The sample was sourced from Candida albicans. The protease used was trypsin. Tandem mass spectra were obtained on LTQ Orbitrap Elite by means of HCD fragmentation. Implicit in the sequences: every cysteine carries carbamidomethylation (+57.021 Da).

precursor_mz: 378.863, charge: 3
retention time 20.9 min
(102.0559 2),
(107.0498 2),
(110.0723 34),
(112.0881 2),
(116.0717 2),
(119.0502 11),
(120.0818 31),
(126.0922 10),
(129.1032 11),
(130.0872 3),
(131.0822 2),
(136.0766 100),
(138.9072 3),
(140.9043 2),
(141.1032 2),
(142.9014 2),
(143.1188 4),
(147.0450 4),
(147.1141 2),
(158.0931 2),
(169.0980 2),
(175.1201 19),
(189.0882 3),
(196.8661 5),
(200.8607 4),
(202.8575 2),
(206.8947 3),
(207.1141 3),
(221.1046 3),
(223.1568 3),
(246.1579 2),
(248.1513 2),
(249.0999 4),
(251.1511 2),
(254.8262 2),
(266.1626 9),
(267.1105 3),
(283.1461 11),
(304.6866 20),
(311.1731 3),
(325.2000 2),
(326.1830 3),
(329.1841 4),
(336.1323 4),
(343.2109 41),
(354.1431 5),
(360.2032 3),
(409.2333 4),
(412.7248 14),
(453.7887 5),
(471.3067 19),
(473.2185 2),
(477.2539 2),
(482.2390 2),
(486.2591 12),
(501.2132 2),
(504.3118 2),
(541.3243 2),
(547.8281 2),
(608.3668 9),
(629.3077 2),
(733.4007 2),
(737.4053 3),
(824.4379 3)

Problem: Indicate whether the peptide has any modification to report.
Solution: Nope.

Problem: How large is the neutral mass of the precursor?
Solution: It comes to 1133.567 Da, via (m/z − 1.00728) × 3.

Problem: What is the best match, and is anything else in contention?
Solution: YFSEHKPAR (very high, 99%)

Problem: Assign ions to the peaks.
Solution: imm. E = 102.0559 | imm. H = 110.0723 | imm. R-17 = 112.0881 | imm. F = 120.0818 | imm. Y = 136.0766 | internal-PA-28 = 141.1032 | y1-17 = 158.0931 | internal-PA = 169.0980 | y1 = 175.1201 | y2 = 246.1579 | internal-EH-18 = 249.0999 | internal-HK = 266.1626 | internal-EH = 267.1105 | a2 = 283.1461 | y5^2 = 304.6866 | y3-18 = 325.2000 | y3-17 = 326.1830 | internal-SEH-18 = 336.1323 | y3 = 343.2109 | internal-SEH = 354.1431 | y6-18^2 = 360.2032 | y7^2 = 412.7248 | y4 = 471.3067 | y8-18^2 = 477.2539 | internal-SEHK = 482.2390 | y8^2 = 486.2591 | internal-FSEH = 501.2132 | y5 = 608.3668 | y6 = 737.4053 | y7 = 824.4379

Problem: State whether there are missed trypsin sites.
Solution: Missed sites: 0.

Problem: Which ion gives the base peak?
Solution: Assignment for m/z 136.0766: imm. Y, i.e. the immonium ion of tyrosine.